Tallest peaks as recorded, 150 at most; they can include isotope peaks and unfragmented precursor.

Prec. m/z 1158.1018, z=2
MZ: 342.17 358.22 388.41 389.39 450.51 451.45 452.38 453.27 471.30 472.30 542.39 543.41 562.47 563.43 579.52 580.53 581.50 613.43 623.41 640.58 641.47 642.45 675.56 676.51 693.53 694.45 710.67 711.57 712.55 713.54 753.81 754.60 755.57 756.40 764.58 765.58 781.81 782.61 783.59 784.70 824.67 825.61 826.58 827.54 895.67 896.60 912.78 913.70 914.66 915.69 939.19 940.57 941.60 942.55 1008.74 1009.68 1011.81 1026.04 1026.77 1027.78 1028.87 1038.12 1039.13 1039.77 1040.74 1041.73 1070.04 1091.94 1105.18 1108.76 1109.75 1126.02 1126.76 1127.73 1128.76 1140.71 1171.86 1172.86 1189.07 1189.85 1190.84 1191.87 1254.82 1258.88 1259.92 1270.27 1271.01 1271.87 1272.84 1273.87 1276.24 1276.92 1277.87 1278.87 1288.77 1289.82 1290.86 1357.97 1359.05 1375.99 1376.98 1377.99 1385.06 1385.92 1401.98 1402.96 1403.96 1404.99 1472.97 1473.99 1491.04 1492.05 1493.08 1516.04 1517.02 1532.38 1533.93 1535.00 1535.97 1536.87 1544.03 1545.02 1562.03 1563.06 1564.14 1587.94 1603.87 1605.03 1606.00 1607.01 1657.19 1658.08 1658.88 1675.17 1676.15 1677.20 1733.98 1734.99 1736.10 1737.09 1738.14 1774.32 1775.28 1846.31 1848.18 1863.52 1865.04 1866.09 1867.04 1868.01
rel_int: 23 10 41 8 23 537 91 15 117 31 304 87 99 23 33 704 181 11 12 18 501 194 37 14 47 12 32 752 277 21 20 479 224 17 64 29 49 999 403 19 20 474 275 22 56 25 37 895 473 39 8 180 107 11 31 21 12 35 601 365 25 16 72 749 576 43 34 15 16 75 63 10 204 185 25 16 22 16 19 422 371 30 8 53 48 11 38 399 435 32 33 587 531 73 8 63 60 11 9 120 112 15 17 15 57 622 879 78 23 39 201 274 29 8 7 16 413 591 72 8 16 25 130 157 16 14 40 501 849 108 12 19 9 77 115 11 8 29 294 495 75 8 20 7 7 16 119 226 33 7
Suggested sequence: (+42.01)-ADLEAVLADVSYLMAMEK(+304.21), 99%
PTMs: acetylation on the N-terminus and a TMTpro tag on K18
Theoretical neutral mass: 2314.1761 Da
Error: +5.6 ppm
Bonds covered: 14 of 17
Annotation: {"451.45": "y1", "580.53": "y2", "711.57": "y3", "782.61": "y4", "913.70": "y5", "1026.77": "y6", "1189.85": "y7", "1276.92": "y8", "1375.99": "y9", "1491.04": "y10", "1562.03": "y11", "781.81": "y11^2", "1675.17": "y12", "471.30": "b4", "542.39": "b5", "641.47": "b6", "754.60": "b7", "825.61": "b8", "940.57": "b9", "1039.77": "b10", "1126.76": "b11", "1289.82": "b12", "1402.96": "b13", "1533.93": "b14", "1605.03": "b15", "1736.10": "b16", "1865.04": "b17", "562.47": "y2-18", "693.53": "y3-18", "764.58": "y4-18", "895.67": "y5-18", "1008.74": "y6-18", "1171.86": "y7-18", "1258.88": "y8-18", "1472.97": "y10-18", "1473.99": "y10-17", "1545.02": "y11-17", "1108.76": "b11-18", "452.38": "y1 13C", "472.30": "b4 13C", "543.41": "b5 13C", "581.50": "y2 13C", "642.45": "b6 13C", "694.45": "y3-18 13C", "712.55": "y3 13C", "755.57": "b7 13C", "783.59": "y4 13C", "826.58": "b8 13C", "914.66": "y5 13C", "941.60": "b9 13C", "1027.78": "y6 13C", "1040.74": "b10 13C", "1190.84": "y7 13C", "1259.92": "y8-18 13C", "1277.87": "y8 13C", "1290.86": "b12 13C", "1376.98": "y9 13C", "1563.06": "y11 13C"}

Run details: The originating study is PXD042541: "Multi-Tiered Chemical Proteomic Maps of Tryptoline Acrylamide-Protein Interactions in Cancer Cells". Sample origin: Homo sapiens. Sample conditions: strain: Ramos; material: cells. The protease here was trypsin. For these spectra the fragmentation method was CID. MS2 resolution: low (0.5 m/z tolerance).